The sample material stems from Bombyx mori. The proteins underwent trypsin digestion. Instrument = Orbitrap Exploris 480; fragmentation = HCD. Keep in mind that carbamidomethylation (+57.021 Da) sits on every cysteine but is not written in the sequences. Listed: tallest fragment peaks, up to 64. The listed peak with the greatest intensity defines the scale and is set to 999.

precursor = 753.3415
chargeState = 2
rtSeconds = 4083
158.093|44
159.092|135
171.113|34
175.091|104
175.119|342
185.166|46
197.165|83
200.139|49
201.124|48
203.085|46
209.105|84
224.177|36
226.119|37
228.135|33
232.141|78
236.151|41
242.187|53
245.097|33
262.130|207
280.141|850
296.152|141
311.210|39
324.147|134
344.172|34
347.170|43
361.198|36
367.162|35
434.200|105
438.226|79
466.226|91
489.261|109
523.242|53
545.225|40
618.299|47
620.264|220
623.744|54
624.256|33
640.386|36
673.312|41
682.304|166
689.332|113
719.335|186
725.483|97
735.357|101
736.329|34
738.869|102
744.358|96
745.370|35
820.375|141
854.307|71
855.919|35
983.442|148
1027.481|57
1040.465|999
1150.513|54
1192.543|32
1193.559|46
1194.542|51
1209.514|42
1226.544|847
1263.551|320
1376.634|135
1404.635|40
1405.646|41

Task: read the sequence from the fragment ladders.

The neutral mass is 1504.668 Da for the 2+ precursor at m/z 753.3415.

From the C-terminus, the y series, with water plus one proton (19.018) as its origin:
y1 175.119: +156.101 = R
y2 361.198: +186.079 = W
y3 489.261: +128.063 = Q
y4 618.299: +129.038 = E
y5 689.332: +71.033 = A
y6 820.375: +131.043 = M
y7 983.442: +163.067 = Y
y8 1040.465: +57.023 = G
y9 1226.544: +186.079 = W
Remaining mass between the last y ion and MH+: 279.13 = a gap of unknown composition

Here is the b series, read from the N-terminus and starting from a proton (1.007):
b 280.141: +279.134 = a gap of unknown composition
b 466.226: +186.085 = W
b 523.242: +57.016 = G

Putting the steps together: [279.134 Da]WGYMAEQWR. This is not a full sequence.

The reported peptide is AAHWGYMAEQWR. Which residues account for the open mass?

279.134: AAH, 279.133 by calculation
Calculated mass 1504.667 Da; observed 1504.668 Da.

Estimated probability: 0.99
Assigned peaks: 1040.47 y8, 280.14 b3, 1226.54 y9, 175.12 y1, 262.13 b3-18, 682.30 y10^2+, 983.44 y7, 296.15 internal HW-28, 820.38 y6, 159.09 immonium W, 324.15 internal HW, 689.33 y5, 489.26 y3, 175.09 internal MA-28, 466.23 b4, 209.11 internal AH, 438.23 a4, 523.24 b5, 618.30 y4, 203.09 internal MA, 158.09 y1-17, 1209.51 y9-17, 361.20 y2, 344.17 y2-17